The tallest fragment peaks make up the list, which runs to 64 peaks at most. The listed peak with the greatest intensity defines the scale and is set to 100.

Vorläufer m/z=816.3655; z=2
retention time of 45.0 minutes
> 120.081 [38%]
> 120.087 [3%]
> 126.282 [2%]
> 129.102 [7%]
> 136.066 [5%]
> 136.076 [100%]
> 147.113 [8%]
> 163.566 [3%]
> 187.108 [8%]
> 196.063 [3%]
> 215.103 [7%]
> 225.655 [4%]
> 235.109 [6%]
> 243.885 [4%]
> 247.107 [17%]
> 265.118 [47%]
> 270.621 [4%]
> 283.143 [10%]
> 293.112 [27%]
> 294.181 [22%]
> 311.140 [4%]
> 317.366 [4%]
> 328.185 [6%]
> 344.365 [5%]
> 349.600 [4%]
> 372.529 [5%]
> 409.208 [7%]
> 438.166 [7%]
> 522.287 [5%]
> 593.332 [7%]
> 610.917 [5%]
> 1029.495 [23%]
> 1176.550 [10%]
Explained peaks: 147.113 [y1 +K] | 294.181 [y2 +F] | 409.208 [y3 +D] | 522.287 [y4 +L] | 593.332 [y5 +A] | 1029.495 [y9] | 1176.550 [y10 +F] | 293.112 [b2 +EY] | 129.102 [y1-18] | 438.166 [b3-18] | 265.118 [a2] | 235.109 [int FS] | 283.143 [int YF-28] | 311.140 [int YF] | 120.081 [F immonium] | 136.076 [Y immonium]
Possible identities:
  EYYFSDAYALDFK | 99%
PTMs: none
Monoisotopic mass: 1630.7191 Da
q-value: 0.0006
Order not shown by the fragments: E1-Y2, S5-Y8

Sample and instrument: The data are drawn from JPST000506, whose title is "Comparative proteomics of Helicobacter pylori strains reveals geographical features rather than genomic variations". The sample: organism: Helicobacter pylori. Proteins were subjected to digestion with trypsin.